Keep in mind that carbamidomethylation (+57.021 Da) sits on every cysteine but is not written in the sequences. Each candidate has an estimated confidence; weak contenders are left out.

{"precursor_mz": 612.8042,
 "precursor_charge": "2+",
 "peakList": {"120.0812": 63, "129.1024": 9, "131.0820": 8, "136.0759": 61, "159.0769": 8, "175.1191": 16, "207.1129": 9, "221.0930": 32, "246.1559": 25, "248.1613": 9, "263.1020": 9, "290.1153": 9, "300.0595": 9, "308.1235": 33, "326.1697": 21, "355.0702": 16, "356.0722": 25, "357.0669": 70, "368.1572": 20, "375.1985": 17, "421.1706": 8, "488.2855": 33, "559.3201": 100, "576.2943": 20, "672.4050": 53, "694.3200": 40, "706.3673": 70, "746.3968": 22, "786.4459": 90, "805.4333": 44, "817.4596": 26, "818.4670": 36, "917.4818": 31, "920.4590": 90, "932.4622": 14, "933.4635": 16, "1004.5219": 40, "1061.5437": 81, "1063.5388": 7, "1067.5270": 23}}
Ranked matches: {"YGSMNLALEAR": 0.99}
Modified residues: none | Elemental formula: C52H85N15O17S | Theoretical neutral mass: 1223.5969 Da | Precursor error: -2.5 ppm | Share of listed intensity explained: 47% | Bond coverage: 10 of 10 | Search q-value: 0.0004 | Species: Trichoplusia ni | Observed mass: 1223.594 Da | Order taken from the database: none
Matched peaks: y1 175.1191; y2 246.1559; y3 375.1985; y4 488.2855; y5 559.3201; y6 672.4050; y7 786.4459; y8 917.4818; y9 1004.5219; y10 1061.5437; b2 221.0930; b3 308.1235; b3-H2O 290.1153; imm Y 136.0759

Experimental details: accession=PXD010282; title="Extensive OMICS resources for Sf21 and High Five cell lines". Species in the dataset: Spodoptera frugiperda and Trichoplusia ni. Digestion protease: trypsin. Note that fragments of known charge are reported as if singly charged.